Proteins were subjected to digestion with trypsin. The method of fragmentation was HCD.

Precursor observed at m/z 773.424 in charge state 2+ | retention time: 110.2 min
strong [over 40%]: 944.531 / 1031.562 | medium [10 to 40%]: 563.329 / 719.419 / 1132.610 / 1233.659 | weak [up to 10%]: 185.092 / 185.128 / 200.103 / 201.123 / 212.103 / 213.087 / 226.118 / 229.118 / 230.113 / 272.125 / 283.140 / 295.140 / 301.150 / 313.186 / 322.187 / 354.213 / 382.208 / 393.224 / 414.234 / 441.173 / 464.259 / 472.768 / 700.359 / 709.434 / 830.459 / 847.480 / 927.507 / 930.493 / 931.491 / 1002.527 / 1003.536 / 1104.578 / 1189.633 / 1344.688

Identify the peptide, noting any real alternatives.
LAQTTSPQGVVAAFR
Certainty: high, 99%

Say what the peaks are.
internal-SP = 185.092; b2 = 185.128; internal-AQ = 200.103; internal-QT-H2O = 212.103; internal-PQ = 226.118; internal-QT = 230.113; internal-PQG = 283.140; internal-AQT = 301.150; b3 = 313.186; y2 = 322.187; internal-PQGV = 382.208; y3 = 393.224; b4 = 414.234; y4 = 464.259; y9++ = 472.768; y5 = 563.329; y7 = 719.419; y8 = 847.480; y9-NH3 = 927.507; y9 = 944.531; y10 = 1031.562; y11 = 1132.610; y12 = 1233.659; y13-NH3 = 1344.688

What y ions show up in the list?
y2, y3, y4, y5, y7, y8, y9, y10, y11 and y12.

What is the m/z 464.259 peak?
m/z 464.259 is labelled y4, which refers to the last 4 residues (AAFR), charge 1+.

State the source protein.
SpoU rRNA methylase family protein (CT1888, Q8KBA1), residues 87 to 101.